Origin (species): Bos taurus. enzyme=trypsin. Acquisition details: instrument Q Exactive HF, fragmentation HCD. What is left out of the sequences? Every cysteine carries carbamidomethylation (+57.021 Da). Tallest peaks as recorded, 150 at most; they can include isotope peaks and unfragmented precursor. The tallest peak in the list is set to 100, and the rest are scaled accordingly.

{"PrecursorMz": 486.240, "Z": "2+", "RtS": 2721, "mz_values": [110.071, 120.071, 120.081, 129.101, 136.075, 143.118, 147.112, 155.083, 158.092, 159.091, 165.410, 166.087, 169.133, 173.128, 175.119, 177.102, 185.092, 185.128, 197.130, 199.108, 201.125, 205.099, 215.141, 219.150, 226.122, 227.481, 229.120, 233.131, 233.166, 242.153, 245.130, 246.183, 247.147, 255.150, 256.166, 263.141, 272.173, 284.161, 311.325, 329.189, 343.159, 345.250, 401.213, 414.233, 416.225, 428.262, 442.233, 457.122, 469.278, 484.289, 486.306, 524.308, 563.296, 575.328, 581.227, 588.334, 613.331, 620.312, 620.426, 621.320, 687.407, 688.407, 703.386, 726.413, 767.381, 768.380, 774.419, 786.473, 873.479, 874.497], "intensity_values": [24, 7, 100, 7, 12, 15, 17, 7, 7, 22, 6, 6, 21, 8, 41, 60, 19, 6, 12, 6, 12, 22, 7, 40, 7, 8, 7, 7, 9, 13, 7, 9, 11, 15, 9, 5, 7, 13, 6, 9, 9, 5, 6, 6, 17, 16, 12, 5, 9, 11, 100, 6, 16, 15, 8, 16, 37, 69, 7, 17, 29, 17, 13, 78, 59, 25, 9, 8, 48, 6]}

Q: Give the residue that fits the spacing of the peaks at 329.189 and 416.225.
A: The gap amounts to 87.036; the matching residue is serine (S) at residue mass 87.032.

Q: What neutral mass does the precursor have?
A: 970.465 Da. Working: subtract the proton mass 1.00728 from the m/z, then multiply by 2.

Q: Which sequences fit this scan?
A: GFFGFSGPR
Confidence in the match: 99%

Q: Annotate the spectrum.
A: y1 175.12, y2 272.17, y3 329.19, y4 416.23, y5 563.30, y6 620.31, y7 767.38, b2 205.10, y1-NH3 158.09, y2-NH3 255.15, a2 177.10, imm. F 120.08, y6 M+1 621.32, y7 M+1 768.38

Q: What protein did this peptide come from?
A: HCLS1-associated protein X-1 (HAX1, Q2KIE2), residues 9 to 17.

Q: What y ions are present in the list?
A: y1, y2, y3, y4, y5, y6 and y7.

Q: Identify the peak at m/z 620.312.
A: mz=620.312; ion=y6; description=the last 6 residues (GFSGPR), charge 1+

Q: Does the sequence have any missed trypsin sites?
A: No site was missed.